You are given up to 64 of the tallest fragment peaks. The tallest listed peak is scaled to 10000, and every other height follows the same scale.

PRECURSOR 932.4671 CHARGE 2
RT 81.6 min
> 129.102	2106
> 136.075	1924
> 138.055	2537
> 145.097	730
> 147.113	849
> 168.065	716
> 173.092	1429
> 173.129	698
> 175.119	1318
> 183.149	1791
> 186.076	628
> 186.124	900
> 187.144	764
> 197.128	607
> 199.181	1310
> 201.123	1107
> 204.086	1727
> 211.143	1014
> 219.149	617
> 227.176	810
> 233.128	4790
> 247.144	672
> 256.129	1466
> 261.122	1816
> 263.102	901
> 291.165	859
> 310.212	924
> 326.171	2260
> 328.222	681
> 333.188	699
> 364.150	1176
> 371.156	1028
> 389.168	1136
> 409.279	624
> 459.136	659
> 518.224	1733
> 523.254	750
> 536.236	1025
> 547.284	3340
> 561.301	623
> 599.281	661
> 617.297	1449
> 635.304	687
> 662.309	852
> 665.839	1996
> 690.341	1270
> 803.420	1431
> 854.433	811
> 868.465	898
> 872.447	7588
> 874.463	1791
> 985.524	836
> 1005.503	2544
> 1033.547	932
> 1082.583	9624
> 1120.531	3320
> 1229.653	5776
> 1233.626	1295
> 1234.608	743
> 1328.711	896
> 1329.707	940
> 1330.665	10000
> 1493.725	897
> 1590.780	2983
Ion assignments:
- 175.119: y1
- 333.188: y3
- 561.301: y5
- 690.341: y6
- 803.420: y7
- 874.463: y8
- 1005.503: y9
- 1120.531: y10
- 1233.626: y11
- 1330.665: y12
- 665.839: y12++
- 1493.725: y13
- 1590.780: y14
- 256.129: b3-H2O
- 326.171: PLD internal
- 136.075: Imm-Y
Peptide call: SSVPYPLDMALEEVGTR
ID confidence: high, 90%
Chemical formula: C81H130N20O28S; Theoretical neutral mass: 1862.9084 Da; Backbone bonds with an ion: 12 of 16; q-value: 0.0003; Species: Dreissena polymorpha; Observed mass: 1862.920 Da

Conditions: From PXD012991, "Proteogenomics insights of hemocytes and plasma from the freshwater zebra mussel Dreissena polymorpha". The sample is from Dreissena polymorpha. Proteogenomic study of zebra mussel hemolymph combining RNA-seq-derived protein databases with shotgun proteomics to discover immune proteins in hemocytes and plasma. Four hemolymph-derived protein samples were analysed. The digestion used trypsin. What were the spectra measured on? Q Exactive.